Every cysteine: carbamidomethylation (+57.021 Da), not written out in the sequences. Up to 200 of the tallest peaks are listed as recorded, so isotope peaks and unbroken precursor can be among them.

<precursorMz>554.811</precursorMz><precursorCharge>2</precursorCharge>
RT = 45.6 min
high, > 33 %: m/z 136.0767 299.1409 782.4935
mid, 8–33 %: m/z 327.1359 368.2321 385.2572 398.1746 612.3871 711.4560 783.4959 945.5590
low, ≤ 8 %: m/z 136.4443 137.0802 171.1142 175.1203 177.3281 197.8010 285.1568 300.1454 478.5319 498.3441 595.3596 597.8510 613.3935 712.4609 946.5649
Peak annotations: 136.0767 is Y immonium | 782.4935 is y7 | 299.1409 is a2 | 783.4959 is y7 13C | 612.3871 is y5 | 711.4560 is y6 | 327.1359 is b2 | 945.5590 is y8 | 385.2572 is y3 | 398.1746 is b3 | 368.2321 is y3-17 | 946.5649 is y8 13C | 175.1203 is y1 | 712.4609 is y6 13C | 300.1454 is a2 13C | 498.3441 is y4 | 137.0802 is Y immonium 13C | 285.1568 is internal AVN | 613.3935 is y5 13C | 171.1142 is internal AV | 595.3596 is y5-17
Shortlist:
  YYAVNIPLR - firm, 99%
Modified residues: none | Share of listed intensity explained: 97% | Measured neutral mass: 1107.607 Da

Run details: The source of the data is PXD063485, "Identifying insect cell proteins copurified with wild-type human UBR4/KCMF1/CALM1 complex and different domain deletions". Biological source: Trichoplusia ni. Experimental condition: strain: High Five cells; material: purified recombinant human UBR4/KCMF1/CALM1 complex with copurified insect proteins; extract: HisTrap affinity and size-exclusion purification. Proteolysis was carried out with trypsin. The measurements used Orbitrap Exploris 480 as the mass spectrometer and HCD for fragmentation.